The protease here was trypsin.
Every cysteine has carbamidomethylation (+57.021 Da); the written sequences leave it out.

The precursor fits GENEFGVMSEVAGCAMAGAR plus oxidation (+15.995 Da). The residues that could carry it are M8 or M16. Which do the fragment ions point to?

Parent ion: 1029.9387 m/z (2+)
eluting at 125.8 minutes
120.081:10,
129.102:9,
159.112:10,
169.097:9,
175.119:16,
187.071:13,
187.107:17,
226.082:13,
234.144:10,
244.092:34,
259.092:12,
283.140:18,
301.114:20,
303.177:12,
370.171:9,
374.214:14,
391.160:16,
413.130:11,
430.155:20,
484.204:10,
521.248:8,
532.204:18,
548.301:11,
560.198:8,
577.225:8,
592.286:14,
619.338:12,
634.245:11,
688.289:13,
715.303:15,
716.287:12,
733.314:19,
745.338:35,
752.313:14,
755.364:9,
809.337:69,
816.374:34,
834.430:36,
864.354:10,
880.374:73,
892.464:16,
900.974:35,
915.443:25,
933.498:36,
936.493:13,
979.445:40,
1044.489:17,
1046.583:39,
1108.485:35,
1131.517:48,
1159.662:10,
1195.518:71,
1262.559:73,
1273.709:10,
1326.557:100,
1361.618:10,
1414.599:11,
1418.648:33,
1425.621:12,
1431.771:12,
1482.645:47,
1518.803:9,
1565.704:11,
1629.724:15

A modification at M16 accounts for y8 at 809.337, y9 at 880.374 and y12 at 1195.518, whereas one at M8 does not. Modified at M16: GENEFGVMSEVAGCAM[Oxidation]AGAR.

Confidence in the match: 0.99
Identified fragments: y13 1326.557 | y13-CH4SO 1262.559 | y9 880.374 | y12 1195.518 | y8 809.337 | y12-CH4SO 1131.517 | y15 1482.645 | y10 979.445 | y11 1108.485 | y8-CH4SO 745.338 | y9-CH4SO 816.374 | internal EN 244.092 | y15-CH4SO 1418.648 | y10-CH4SO 915.443 | b3 301.114 | b4 430.155 | b7 733.314 | y11-CH4SO 1044.489 | internal NEF 391.160 | y1 175.119 | y16 1629.724 | b7-H2O 715.303 | y7 752.313 | y4 374.214 | y6 592.286 | b2 187.071 | internal EN-H2O 226.082 | y3 303.177 | y14 1425.621 | b7-NH3 716.287 | b4-NH3 413.130 | b6 634.245 | b8 864.354 | imm. F 120.081 | y14-CH4SO 1361.618 | b5 577.225 | b5-NH3 560.198 | y5 521.248